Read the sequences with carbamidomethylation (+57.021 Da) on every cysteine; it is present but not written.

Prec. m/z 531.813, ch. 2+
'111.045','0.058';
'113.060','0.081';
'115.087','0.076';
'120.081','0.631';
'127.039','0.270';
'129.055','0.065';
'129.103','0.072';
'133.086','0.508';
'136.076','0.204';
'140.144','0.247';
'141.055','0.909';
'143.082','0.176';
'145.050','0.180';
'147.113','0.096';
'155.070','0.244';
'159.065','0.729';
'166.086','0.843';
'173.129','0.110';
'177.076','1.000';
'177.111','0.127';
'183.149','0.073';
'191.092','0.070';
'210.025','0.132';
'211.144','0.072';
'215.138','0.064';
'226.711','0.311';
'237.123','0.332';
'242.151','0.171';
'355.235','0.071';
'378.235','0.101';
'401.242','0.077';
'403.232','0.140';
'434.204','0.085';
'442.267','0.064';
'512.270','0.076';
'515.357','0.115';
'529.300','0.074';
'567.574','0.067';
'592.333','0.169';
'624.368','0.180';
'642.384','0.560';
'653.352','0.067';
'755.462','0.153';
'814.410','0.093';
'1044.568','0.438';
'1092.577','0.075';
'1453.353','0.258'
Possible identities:
- IQLSSLIAAF - almost certain, 99%
Formula: C50H83N11O14
Theoretical neutral mass: 1061.6121 Da
Bond coverage: 8 of 9
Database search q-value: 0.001
Neutral mass: 1061.611 Da
Order not fixed by the main ion series: I1-Q2
Peak labels: 120.081 is imm. F, 166.086 is y1, 237.123 is y2, 242.151 is b2, 355.235 is b3, 401.242 is LSSL internal, 403.232 is y4-18, 442.267 is b4, 512.270 is b5-17, 529.300 is b5, 624.368 is b6-18, 642.384 is b6, 755.462 is b7

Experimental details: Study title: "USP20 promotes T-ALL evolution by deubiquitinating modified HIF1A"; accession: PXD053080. Sampled organism(s): Homo sapiens. Conditions of this sample: material: cell lysate immunoprecipitate; genotype: USP20-Flag overexpression; treatment: control IgG pull-down. Proteolytic enzyme: trypsin. The instrument was Orbitrap Exploris 480. Multiply charged fragments may be listed at their singly charged m/z, since the data were charge-deconvoluted.